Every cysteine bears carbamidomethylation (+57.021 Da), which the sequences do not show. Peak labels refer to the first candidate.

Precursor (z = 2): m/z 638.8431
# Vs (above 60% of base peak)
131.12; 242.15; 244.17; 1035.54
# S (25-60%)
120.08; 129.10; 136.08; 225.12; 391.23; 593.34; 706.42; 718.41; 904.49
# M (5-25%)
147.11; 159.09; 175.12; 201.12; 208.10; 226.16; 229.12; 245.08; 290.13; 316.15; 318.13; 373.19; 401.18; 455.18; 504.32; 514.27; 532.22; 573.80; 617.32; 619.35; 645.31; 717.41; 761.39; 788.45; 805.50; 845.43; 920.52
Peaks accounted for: 120.08 immonium F | 129.10 y1-H2O | 147.11 y1 | 159.09 immonium W | 201.12 int DI-CO | 225.12 b2-NH3 | 226.16 y2-H2O | 229.12 int DI | 242.15 b2 | 244.17 y2 | 290.13 int MW-CO | 318.13 int MW | 373.19 b3 | 391.23 y3 | 401.18 int WVD | 504.32 y4 | 514.27 int WVDI | 532.22 int MWVD | 619.35 y5 | 718.41 y6 | 904.49 y7 | 1035.54 y8
What it could be:
- LQMWVDIFPK [high]
PTMs: none
Elemental formula: C62H93N13O14S
Precursor mass error: +2.4 ppm
Residues the ladder does not order: L1-Q2
Likely interfering peptide: EDLDVLGLTFR [z=2] - 175.12 y1 | 245.08 b2 | 593.34 y5 | 706.42 y6 | 805.50 y7 | 920.52 y8

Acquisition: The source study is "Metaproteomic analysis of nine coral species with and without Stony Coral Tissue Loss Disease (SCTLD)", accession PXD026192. The sample: organism: Dichocoenia stokesii; material: coral nubbin (tissue with skeleton). The peptides come from proteins digested with trypsin. Data were collected on Orbitrap Fusion Lumos.